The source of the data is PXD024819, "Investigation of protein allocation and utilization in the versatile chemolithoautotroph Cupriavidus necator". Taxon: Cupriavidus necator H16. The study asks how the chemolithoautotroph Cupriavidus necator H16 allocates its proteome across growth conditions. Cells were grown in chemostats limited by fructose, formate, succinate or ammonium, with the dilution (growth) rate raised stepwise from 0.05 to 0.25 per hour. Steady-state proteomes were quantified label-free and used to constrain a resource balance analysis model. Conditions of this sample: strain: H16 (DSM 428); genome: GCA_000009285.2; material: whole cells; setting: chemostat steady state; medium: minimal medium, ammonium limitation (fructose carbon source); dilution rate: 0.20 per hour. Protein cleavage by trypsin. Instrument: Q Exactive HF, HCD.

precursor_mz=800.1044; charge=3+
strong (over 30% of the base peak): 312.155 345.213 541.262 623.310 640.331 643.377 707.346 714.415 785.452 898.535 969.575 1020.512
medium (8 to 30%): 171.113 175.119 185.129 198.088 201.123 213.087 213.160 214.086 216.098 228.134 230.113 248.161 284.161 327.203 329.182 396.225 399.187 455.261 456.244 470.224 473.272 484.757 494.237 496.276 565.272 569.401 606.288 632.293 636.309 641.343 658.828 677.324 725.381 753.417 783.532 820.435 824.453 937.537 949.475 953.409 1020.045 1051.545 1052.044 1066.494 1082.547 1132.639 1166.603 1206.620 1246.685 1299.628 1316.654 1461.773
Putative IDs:
1. ALPDVSAAVINTNYALAAGLQPTK, probability 99%
Mods: none
Elemental formula: C107H176N28O34
Error: +0.4 ppm
Share of listed intensity explained: 62%
Cleavages seen: 15 of 23
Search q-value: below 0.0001
Stretches of unproven order: A1-L2, P3-V5, S6-A8, N11-T12, G19-L20, T23-K24
What each peak is: 171.113: AV internal, 185.129: b2, 198.088: NT-H2O internal, 213.087: PD internal, 213.160: VI internal, 216.098: NT internal, 228.134: y4-H2O^2, 230.113: SAA internal, 248.161: y2, 312.155: PDV internal, 327.203: y3-H2O, 329.182: INT internal, 345.213: y3, 396.225: GLQP internal, 399.187: PDVS internal, 455.261: y4-H2O, 456.244: y4-NH3, 470.224: PDVSA internal, 473.272: y4, 496.276: b5, 541.262: PDVSAA internal, 643.377: y6, 714.415: y7, 725.381: b8, 785.452: y8, 824.453: b9, 898.535: y9, 937.537: b10, 969.575: y10, 1132.639: y11, 1246.685: y12, 1461.773: y14
Apparently also in the isolation window: GVDAHGFDPGLQSVAELAAAGFDR, charge 3, m/z 800.72; its peaks: 175.119: y1, 494.237: y4, 565.272: y5, 636.309: y6, 707.346: y7, 820.435: y8, 949.475: y9, 953.409: b10, 1020.512: y10, 1066.494: b11, 1206.620: y12